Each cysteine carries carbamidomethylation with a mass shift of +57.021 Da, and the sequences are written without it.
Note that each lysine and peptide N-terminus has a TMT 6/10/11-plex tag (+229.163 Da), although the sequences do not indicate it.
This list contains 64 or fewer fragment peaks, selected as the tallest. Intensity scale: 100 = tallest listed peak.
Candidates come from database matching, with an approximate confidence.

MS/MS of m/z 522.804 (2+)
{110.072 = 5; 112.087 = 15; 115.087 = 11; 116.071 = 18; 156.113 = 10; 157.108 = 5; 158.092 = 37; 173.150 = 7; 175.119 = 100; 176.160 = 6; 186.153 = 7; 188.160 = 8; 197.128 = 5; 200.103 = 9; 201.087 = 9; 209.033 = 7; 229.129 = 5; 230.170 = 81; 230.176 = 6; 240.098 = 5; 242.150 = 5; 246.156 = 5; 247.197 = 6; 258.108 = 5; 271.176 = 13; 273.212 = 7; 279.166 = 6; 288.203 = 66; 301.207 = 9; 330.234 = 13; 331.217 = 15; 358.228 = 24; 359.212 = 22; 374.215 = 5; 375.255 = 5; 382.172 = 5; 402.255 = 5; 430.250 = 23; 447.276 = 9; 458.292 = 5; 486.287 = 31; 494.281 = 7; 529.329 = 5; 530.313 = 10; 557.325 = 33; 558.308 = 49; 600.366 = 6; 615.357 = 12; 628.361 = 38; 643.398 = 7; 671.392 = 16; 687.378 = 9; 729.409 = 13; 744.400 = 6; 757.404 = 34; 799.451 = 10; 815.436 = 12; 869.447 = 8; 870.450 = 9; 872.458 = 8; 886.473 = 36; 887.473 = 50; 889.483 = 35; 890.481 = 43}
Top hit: AEQIQAR, probability 0.85
PTMs: only the fixed ones
Molecular formula: C41[13C]4H78N13[15N]O14
Calculated mass: 1043.5926 Da
Matched intensity: 37%
Cleavages seen: 6 of 6
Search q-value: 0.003
Species: Homo sapiens
Neutral mass: 1043.593 Da
Order not fixed by the main ion series: none
Labelled peaks: y1 at 175.119, y2 at 246.156, y3 at 374.215, y5 at 615.357, y6 at 744.400, b1 at 301.207, b2 at 430.250, b3 at 558.308, b4 at 671.392, b5 at 799.451, y1-H2O at 157.108, y1-NH3 at 158.092, y2-NH3 at 229.129, a1 at 273.212, a2 at 402.255, a3 at 530.313, a4 at 643.398, imm R-NH3 at 112.087, intact tag at 230.170

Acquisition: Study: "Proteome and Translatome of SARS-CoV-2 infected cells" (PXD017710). The analysed material came from Homo sapiens. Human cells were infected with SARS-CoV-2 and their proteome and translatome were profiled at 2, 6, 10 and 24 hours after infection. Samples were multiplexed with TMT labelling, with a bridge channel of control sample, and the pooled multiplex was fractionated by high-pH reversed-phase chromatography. Sample details: run type: fraction series; material: cells; fraction: 2. The proteins had been digested by trypsin. Spectra were recorded on Q Exactive HF using HCD fragmentation.